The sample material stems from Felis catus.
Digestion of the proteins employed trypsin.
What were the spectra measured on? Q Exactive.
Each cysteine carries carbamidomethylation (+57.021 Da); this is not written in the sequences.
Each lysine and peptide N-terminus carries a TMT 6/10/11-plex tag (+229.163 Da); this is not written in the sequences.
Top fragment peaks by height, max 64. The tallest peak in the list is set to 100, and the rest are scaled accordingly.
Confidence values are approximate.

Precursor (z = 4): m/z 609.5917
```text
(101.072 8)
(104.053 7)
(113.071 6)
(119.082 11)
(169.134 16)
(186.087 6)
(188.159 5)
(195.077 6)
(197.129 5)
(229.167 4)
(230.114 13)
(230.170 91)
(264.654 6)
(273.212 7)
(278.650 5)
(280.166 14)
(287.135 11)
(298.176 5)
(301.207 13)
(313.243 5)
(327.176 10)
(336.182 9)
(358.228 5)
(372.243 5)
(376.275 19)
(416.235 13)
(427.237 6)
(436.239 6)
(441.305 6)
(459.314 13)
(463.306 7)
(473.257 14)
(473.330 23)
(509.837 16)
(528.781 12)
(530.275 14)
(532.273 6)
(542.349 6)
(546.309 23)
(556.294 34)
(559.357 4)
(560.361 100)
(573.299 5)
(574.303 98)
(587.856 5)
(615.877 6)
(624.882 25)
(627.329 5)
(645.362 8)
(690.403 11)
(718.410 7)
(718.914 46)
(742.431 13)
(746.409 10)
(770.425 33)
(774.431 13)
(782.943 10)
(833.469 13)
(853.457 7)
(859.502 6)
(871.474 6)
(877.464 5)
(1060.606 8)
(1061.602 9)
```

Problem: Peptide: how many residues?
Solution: Residue count: 17.

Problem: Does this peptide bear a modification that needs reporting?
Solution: No, none to report.

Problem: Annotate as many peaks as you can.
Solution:
mz,ion
376.28,y(1) +K
463.31,y(2) +S
560.36,y(3) +P
459.31,y(4)^2 +K
509.84,y(5)^2 +T
624.88,y(7)^2 +ET
690.40,y(8)^2 +M
718.91,y(9)^2 +G
782.94,y(10)^2 +Q
833.47,y(11)^2 +T
301.21,b(1) +A
416.24,b(2) +D
473.26,b(3) +G
574.30,b(4) +T
770.43,b(6) +PV
871.47,b(7) +T
542.35,y(3)-18
615.88,y(7)-18^2
774.43,y(10)-17^2
556.29,b(4)-18
853.46,b(7)-18
273.21,a(1)
546.31,a(4)
742.43,a(6)
169.13,int. PV-28
186.09,int. QG
197.13,int. PV
230.11,int. TQ
280.17,int. TPV-18
287.14,int. TQG
298.18,int. TPV
101.07,Imm-Q
104.05,Imm-M
230.17,intact tag

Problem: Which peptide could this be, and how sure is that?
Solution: ADGTPVTQGMETTKPSK, probability 0.99

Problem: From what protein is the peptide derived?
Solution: IgG lambda chain constant region (A0A291NH81), residues 9 to 25.

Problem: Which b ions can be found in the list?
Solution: b1, b2, b3, b4, b6 and b7.

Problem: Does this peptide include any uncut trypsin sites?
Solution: Count: 0.

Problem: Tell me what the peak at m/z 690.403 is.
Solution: The peak at m/z 690.403 belongs to y(8)^2, i.e. the last 8 residues (METTKPSK), charge 2+.